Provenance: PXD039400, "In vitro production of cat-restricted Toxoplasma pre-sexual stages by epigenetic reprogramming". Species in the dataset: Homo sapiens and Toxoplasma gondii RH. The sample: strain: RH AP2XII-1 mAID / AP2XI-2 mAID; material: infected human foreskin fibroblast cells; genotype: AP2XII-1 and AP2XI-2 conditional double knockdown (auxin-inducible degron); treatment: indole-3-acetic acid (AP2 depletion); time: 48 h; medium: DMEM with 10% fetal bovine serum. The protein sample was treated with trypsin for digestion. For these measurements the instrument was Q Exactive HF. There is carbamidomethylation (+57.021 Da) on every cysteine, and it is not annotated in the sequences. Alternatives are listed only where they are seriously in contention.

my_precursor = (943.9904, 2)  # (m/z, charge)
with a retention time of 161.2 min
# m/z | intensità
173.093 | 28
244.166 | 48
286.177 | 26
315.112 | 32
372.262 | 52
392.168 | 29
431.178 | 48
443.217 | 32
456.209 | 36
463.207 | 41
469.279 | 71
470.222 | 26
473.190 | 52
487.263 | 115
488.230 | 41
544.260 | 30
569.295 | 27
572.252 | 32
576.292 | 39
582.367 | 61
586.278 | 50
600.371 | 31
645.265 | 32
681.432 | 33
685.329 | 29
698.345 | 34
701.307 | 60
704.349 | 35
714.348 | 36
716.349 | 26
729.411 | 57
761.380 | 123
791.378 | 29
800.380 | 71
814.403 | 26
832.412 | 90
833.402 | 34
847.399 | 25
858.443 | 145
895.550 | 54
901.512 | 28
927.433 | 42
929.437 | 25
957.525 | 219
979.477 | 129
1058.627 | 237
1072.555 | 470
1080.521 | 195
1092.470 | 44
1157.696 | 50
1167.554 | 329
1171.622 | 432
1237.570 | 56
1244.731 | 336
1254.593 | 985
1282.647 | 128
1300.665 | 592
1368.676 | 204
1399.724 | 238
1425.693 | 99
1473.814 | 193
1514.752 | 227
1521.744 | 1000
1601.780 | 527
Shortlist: {"TAISDVEVDVEEIDKPK": 0.99}
Elemental formula: C81H135N19O32
Theoretical neutral mass: 1885.9521 Da
Error: +7.5 ppm
Explained intensity: 42%
Cleavages seen: 13 of 16
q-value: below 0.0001
Observed mass: 1885.966 Da
Annotation: y2 244.17; y3 372.26; y5 600.37; y6 729.41; y7 858.44; y8 957.53; y9 1072.56; y10 1171.62; y11 1300.67; y12 1399.72; y13 1514.75; y14 1601.78; b2 173.09; b3 286.18; b5 488.23; b7 716.35; y4-18 469.28; y5-18 582.37; y11-18 1282.65; b5-18 470.22; b6-18 569.30; b7-18 698.35; int(SDVE) 431.18; int(DVEV) 443.22; int(DVEE) 473.19
Probable co-eluting peptide: AMCPGISSTFQQLAGCR [z=2] - y3 392.17; y4 463.21; y5 576.29; y6 704.35; y7 832.41; y8 979.48; y9 1080.52; y10 1167.55; y11 1254.59; y14 1521.74